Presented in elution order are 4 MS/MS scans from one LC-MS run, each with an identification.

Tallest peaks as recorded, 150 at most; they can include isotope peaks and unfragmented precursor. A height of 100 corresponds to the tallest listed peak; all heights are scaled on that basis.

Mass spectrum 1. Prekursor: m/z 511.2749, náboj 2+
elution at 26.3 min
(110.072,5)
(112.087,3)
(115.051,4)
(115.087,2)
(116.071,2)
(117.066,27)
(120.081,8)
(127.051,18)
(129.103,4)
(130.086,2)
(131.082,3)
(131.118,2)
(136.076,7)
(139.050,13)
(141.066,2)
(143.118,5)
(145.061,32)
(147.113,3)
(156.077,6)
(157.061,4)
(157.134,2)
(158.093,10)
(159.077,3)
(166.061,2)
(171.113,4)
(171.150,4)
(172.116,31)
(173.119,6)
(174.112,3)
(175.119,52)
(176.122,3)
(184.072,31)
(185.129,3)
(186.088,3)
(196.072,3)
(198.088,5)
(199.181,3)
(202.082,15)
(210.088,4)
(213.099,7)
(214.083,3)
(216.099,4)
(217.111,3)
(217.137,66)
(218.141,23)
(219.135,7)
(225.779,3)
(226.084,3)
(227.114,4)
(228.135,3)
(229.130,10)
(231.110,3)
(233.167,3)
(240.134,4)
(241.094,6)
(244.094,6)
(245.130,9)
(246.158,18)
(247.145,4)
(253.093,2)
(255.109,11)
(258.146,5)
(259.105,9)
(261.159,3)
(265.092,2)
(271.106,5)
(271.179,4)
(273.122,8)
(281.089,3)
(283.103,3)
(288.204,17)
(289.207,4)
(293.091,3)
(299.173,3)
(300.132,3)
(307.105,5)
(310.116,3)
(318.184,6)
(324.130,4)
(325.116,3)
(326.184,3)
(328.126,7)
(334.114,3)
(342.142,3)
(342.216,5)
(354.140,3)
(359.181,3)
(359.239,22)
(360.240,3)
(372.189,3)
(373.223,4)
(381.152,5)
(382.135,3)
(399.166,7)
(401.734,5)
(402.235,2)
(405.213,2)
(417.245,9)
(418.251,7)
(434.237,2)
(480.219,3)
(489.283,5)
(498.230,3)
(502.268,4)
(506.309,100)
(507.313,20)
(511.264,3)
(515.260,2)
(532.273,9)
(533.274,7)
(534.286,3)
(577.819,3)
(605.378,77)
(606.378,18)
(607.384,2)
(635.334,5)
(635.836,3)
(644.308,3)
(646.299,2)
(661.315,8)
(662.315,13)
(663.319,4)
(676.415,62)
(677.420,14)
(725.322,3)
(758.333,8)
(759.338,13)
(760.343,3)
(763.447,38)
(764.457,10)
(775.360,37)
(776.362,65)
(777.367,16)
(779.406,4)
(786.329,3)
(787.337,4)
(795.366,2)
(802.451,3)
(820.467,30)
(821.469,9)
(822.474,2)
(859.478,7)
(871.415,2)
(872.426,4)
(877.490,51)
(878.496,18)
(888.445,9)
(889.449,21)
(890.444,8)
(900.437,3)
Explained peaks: y1 +R = 175.119, y2 +A = 246.158, y3 +I = 359.239, y4 +F = 506.309, y5 +V = 605.378, y6 +A = 676.415, y7 +S = 763.447, y8 +G = 820.467, y9 +G = 877.490, b2 +GS = 145.061, b3 +G = 202.082, b4 +G = 259.105, y1-NH3 = 158.093, y2-NH3 = 229.130, y3-NH3 = 342.216, y4-NH3 = 489.283, y7-H2O^2 = 373.223, y8-H2O = 802.451, y8-H2O^2 = 401.734, y9-H2O = 859.478, b2-H2O = 127.051, b3-H2O = 184.072, b4-H2O = 241.094, b5-H2O = 328.126, b6-H2O = 399.166, b7-H2O = 498.230, a2 = 117.066, a4 = 231.110, precursor-H2O^2 = 502.268, int GG = 115.051, int SA-CO = 131.082, int SA-H2O = 141.066, int AV-CO = 143.118, int IA-CO = 157.134, int SA = 159.077, int AV = 171.113, int IA = 185.129, int GSA-H2O = 198.088, int GSA = 216.099, int FI-CO = 233.167, int SAV-H2O = 240.134, int VF = 247.145, int SAV = 258.146, int FI = 261.159, int GGSA = 273.122, int AVF = 318.184, int SAVF = 405.213, immonium R-NH3 = 112.087, immonium F = 120.081, y1 iso1 = 176.122, y3 iso1 = 360.240, y8-H2O^2 iso1 = 402.235, y4 iso1 = 507.313, y5 iso1 = 606.378, y5 iso2 = 607.384, y6 iso1 = 677.420, y7 iso1 = 764.457, y8 iso1 = 821.469, y8 iso2 = 822.474, y9 iso1 = 878.496
Interpretation: GSGGSAVFIAR (confident)
PTMs: none; Backbone bonds with an ion: 9 of 10

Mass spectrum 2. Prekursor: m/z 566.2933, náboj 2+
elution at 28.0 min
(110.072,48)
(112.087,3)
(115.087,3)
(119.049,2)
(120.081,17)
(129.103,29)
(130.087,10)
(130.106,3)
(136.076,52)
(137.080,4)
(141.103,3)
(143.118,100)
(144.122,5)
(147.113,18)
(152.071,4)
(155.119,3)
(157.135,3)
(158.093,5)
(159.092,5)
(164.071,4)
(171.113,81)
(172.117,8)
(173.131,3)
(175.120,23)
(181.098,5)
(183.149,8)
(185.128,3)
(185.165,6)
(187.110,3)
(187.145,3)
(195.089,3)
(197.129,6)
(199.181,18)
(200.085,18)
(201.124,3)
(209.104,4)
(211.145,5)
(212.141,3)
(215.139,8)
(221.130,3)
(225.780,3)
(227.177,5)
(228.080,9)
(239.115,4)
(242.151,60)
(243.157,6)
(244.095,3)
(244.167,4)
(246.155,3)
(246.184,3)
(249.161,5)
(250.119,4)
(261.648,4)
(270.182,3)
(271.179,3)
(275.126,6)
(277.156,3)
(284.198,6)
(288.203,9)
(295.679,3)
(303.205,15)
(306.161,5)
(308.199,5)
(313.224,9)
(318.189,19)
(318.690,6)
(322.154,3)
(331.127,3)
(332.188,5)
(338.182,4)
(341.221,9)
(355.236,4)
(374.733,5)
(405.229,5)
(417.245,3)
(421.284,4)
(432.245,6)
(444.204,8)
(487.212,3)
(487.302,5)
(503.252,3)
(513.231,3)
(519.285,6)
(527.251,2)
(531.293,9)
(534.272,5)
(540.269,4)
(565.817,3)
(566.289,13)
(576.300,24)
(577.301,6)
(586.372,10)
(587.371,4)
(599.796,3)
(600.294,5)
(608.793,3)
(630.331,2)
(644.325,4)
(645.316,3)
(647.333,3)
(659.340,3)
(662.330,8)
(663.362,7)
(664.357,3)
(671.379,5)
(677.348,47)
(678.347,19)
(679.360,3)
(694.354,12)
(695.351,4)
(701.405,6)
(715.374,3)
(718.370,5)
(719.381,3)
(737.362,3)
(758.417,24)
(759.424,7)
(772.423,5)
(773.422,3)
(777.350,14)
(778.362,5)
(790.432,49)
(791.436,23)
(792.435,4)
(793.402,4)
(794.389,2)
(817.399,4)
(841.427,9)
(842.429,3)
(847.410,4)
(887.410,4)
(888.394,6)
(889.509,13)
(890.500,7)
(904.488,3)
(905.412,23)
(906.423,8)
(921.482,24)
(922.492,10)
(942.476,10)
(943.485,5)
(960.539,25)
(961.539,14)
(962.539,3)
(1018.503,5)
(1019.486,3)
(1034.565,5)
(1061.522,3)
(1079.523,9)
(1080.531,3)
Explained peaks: y1 +R = 175.120, y2 +M = 306.161, y3 +V = 405.229, y4 +E = 534.272, y5 +Q = 662.330, y7 +QD = 905.412, y8 +L = 1018.503, b2 +LL = 227.177, b3 +Q = 355.236, y1-NH3 = 158.093, y5-H2O = 644.325, y7-H2O = 887.410, y7-NH3 = 888.394, y7-H2O^2 = 444.204, a2 = 199.181, immonium R-NH3 = 112.087, y7 iso1 = 906.423
Interpretation: LLQDQEVMR (probable)
PTMs: none; Backbone bonds with an ion: 8 of 8
Probably mixed in: AVAVLTGSEGVK (2+, m/z 565.82): y1 = 147.113, b2 = 171.113, b3 = 242.151, y2 = 246.184, y3 = 303.205, b4 = 341.221, y4 = 432.245, y6 = 576.300, y7 = 677.348, y8 = 790.432, y10 = 960.539

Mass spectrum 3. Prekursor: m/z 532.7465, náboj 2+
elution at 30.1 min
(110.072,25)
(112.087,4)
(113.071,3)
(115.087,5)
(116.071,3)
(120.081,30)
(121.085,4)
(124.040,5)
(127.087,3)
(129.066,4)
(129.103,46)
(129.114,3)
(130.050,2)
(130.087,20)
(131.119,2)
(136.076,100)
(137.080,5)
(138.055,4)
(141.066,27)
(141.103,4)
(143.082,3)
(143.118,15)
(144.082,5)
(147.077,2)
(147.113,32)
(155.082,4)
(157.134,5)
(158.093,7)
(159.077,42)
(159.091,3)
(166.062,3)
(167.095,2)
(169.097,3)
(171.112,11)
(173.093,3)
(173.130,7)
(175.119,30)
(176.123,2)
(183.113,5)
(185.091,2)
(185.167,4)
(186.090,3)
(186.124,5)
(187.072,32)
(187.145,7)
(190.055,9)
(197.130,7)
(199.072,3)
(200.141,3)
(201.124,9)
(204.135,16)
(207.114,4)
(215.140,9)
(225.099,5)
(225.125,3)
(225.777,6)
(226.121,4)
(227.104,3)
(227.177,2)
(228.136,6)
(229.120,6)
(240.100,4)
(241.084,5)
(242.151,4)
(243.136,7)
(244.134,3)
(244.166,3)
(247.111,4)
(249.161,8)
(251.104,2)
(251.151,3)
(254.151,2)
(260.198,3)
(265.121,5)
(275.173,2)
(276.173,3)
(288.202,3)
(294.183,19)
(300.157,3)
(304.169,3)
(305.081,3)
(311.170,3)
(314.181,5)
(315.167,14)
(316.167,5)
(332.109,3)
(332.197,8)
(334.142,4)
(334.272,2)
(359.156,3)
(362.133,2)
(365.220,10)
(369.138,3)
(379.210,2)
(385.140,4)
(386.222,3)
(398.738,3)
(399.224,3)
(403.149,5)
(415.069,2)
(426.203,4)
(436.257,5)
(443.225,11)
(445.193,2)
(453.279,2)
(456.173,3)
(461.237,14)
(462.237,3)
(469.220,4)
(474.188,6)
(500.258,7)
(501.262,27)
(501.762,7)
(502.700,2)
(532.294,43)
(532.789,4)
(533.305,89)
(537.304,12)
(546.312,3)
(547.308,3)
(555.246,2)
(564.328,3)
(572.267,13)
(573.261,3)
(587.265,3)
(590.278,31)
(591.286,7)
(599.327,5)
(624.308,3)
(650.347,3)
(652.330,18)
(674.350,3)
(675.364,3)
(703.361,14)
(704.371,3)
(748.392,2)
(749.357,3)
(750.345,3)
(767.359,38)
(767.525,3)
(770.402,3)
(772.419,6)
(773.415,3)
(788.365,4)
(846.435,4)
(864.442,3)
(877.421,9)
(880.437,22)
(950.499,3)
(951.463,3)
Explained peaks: y1 +K = 147.113, y2 +G = 204.135, y3 +Q = 332.197, y4 +E = 461.237, y5 +E = 590.278, y6 +L = 703.361, b2 +(pyro)-QS = 199.072, b3 +Y = 362.133, y1-H2O = 129.103, y1-NH3 = 130.087, y2-H2O = 186.124, y3-H2O = 314.181, y3-NH3 = 315.167, y4-H2O = 443.225, y5-H2O = 572.267, a3 = 334.142, immonium Y = 136.076, immonium Y iso1 = 137.080, y3-NH3 iso1 = 316.167, y4 iso1 = 462.237, y5 iso1 = 591.286, y6 iso1 = 704.371
Interpretation: (pyro)-QSYLEEQGK (confident)
PTMs: cyclisation to pyroglutamate on the N-terminus; Backbone bonds with an ion: 7 of 8

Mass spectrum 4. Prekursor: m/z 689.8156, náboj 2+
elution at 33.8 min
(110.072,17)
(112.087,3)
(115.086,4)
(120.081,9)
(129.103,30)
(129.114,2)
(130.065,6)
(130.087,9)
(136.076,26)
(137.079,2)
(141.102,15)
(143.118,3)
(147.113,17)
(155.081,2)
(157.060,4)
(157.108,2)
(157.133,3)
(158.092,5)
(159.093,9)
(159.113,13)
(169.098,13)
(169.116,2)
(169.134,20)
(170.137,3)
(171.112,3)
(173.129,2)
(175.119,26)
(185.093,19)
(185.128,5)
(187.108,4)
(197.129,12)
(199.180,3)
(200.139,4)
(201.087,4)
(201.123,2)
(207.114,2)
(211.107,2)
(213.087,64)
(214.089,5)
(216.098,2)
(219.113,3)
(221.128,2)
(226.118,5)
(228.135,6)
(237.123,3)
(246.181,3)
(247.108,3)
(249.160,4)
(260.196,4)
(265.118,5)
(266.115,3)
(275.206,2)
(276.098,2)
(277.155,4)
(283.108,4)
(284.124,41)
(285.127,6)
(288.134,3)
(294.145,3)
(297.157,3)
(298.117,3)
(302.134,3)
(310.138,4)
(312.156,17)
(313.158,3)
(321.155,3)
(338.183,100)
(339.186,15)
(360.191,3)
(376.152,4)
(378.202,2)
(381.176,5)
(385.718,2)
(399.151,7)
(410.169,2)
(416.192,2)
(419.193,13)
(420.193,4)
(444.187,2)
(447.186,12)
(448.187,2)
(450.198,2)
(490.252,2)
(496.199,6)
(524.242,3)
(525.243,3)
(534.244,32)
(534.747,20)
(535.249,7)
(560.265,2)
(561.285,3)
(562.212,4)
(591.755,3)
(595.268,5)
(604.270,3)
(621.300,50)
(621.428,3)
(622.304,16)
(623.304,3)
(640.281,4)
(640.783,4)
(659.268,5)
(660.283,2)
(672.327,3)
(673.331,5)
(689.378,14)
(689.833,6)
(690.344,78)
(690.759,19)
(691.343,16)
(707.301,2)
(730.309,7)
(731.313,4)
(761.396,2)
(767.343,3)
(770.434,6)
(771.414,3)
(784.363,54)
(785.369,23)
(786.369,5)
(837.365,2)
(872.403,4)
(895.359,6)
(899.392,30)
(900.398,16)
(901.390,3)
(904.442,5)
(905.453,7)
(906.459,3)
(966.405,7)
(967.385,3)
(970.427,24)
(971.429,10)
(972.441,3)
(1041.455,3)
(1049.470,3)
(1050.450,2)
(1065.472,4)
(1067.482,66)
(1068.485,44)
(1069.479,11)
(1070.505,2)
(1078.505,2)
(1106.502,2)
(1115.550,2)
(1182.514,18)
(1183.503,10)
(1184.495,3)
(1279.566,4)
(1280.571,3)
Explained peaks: y1 +R = 175.119, y2 +Y = 338.183, y4 +AD = 524.242, y5 +P = 621.300, y6 +Y = 784.363, y7 +D = 899.392, y7^2 = 450.198, y8 +A = 970.427, y9 +P = 1067.482, y9^2 = 534.244, y10 +D = 1182.514, y10^2 = 591.755, y11 +P = 1279.566, y11^2 = 640.281, b2 +VP = 197.129, b3 +D = 312.156, b6 +PAD = 595.268, b10 = 1041.455, y1-H2O = 157.108, y1-NH3 = 158.092, y2-NH3 = 321.155, y5-NH3 = 604.270, y6-NH3 = 767.343, y9-H2O = 1049.470, y9-NH3 = 1050.450, b3-H2O = 294.145, a2 = 169.134, int PA-CO = 141.102, int PA = 169.098, int PD-CO = 185.093, int PD = 213.087, int DPA = 284.124, int PDP = 310.138, int DYP = 376.152, int PDPA = 381.176, int DPAD = 399.151, int PADY = 447.186, int PDPADY = 659.268, immonium R-NH3 = 112.087, immonium R = 129.114, immonium Y = 136.076, immonium Y iso1 = 137.079, a2 iso1 = 170.137, int PD iso1 = 214.089, int DPA iso1 = 285.127, b3 iso1 = 313.158, y2 iso1 = 339.186, int PADY iso1 = 448.187, y9^2 iso1 = 534.747, y9^2 iso2 = 535.249, y5 iso1 = 622.304, y5 iso2 = 623.304, y11^2 iso1 = 640.783, y6 iso1 = 785.369, y6 iso2 = 786.369, y7 iso1 = 900.398, y8 iso1 = 971.429, y8 iso2 = 972.441, y9 iso1 = 1068.485, y9 iso2 = 1069.479, y11 iso1 = 1280.571
Interpretation: VPDPADYPADYR (confident)
PTMs: none; Backbone bonds with an ion: 10 of 11

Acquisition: Organism(s): Triticum aestivum. GFP-tagged wheat proteins TaRACK1B, TaSGT1 and TaHSP90 were transiently expressed in wheat protoplasts and immunoprecipitated to identify their co-purifying interacting proteins by LC-MS/MS. Each run holds the pull-down of one bait protein. Protoplasts harvested 16 h after transfection, lysed, immunoprecipitated on beads, glycine elution; SDS lysis, overnight trypsin digestion, C18 desalting; nanoLC (Easy nLC) Q Exactive LC-MS/MS, data-dependent acquisition. Experimental condition: material: protoplasts; genotype: transient expression of TaSGT1-GFP; treatment: bait TaSGT1-GFP; time: 16 h after transfection; extract: immunoprecipitation eluate. The proteins were cleaved with trypsin. Peptide fragmentation: HCD.